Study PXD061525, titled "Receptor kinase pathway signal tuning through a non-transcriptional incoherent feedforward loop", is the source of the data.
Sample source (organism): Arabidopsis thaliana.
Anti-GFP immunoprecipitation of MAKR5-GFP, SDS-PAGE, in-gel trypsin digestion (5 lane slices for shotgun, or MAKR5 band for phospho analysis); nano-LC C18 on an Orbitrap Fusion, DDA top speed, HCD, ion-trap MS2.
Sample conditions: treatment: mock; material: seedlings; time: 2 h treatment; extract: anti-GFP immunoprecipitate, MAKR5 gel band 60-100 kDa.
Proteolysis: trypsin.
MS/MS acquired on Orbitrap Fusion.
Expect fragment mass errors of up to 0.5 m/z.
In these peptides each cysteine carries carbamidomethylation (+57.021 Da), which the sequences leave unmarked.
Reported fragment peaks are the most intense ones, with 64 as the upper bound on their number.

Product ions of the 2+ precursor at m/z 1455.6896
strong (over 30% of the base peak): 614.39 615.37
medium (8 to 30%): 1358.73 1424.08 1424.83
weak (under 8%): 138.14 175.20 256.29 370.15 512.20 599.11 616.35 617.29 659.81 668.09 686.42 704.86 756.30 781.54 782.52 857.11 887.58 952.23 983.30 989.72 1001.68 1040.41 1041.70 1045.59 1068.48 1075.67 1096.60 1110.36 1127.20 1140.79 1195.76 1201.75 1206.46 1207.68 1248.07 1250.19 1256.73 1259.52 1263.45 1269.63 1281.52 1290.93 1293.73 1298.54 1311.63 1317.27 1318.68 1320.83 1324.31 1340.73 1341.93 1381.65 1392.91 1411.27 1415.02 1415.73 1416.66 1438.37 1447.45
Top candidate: SQAETGEIKGHYLNATAGTCEEM(ox)IKR (confidence 0.45); alternatively SQAETGEIKGHYLNATAGTCEEM(ox)LKR (confidence 0.45)
The I/L forms fit the peaks equally well.
Observed mass: 2909.365 Da
Ion assignments for the leading candidate: y1 (175.20), y11 (1311.63), b10 (1001.68), b13 (1415.02), y11-H2O (1293.73), b7-NH3 (686.42)